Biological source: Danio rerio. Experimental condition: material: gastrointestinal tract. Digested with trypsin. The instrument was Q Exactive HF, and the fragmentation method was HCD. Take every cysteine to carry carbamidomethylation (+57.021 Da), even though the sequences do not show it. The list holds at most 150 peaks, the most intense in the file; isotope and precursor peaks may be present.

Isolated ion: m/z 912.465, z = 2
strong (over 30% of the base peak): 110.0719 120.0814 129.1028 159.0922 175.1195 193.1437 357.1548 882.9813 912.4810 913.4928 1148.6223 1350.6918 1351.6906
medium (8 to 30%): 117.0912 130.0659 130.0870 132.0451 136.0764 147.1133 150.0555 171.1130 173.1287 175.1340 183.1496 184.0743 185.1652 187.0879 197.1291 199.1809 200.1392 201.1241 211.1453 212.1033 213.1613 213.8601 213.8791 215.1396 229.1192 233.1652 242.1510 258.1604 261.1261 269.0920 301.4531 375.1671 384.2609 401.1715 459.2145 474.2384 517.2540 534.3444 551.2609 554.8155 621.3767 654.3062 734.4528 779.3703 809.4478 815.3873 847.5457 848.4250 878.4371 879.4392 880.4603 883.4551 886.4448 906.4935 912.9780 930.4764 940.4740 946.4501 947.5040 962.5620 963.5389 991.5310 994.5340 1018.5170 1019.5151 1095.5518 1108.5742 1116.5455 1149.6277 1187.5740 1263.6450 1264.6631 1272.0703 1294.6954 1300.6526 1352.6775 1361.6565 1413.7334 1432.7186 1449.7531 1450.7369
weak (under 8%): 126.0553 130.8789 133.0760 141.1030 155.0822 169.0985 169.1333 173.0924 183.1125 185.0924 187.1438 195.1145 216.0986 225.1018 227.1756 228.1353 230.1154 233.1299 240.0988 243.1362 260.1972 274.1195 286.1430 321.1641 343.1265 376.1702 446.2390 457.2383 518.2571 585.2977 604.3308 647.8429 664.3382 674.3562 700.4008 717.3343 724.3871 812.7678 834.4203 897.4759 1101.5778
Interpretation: TSWVSDGEDILSFLVR (prob. 99%)
Modified residues: none
Backbone bonds with an ion: 10 of 15
Protein: Collagen alpha-1(XII) chain (col12a1a, A0AB32TBL0)
Position in protein: 645-660
Taxon: Danio rerio
Neutral mass: 1822.915 Da
Order not shown by the fragments: T1-W3, G7-E8, F13-V15
Assignments: 175.1195: y1, 534.3444: y4, 621.3767: y5, 734.4528: y6, 847.5457: y7, 962.5620: y8, 1148.6223: y10, 1263.6450: y11, 1350.6918: y12, 1449.7531: y13, 375.1671: b3, 474.2384: b4, 1432.7186: y13-NH3, 357.1548: b3-H2O, 446.2390: a4, 120.0814: F immonium, 159.0922: W immonium, 376.1702: b3 13C, 1149.6277: y10 13C, 1351.6906: y12 13C